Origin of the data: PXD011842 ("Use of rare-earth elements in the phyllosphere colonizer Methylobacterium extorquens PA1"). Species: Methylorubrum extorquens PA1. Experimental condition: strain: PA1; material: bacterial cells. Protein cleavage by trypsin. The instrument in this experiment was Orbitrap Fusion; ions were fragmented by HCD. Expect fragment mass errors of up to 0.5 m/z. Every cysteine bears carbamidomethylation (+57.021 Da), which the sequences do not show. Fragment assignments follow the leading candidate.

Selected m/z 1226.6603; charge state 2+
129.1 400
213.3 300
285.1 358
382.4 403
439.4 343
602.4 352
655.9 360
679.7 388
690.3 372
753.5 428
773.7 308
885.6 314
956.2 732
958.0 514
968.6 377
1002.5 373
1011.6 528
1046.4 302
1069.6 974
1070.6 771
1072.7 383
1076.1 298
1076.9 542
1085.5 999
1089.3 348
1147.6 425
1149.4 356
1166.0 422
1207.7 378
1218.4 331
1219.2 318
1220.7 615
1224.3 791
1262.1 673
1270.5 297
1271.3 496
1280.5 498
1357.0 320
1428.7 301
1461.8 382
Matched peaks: 129.1 a2, 285.1 b3, 382.4 b4, 602.4 y5, 885.6 y8, 1069.6 y10, 1070.6 y10 13C, 1270.5 b12
Potential peptides:
  GVQPLLDAVVDYLPSPADRGEIK [0.90]
Modifications: none | Elemental formula: C110H178N28O35 | Monoisotopic mass: 2451.3009 Da | Precursor mass error: +2.1 ppm | Share of listed intensity explained: 21% | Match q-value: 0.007 | Precursor neutral mass: 2451.306 Da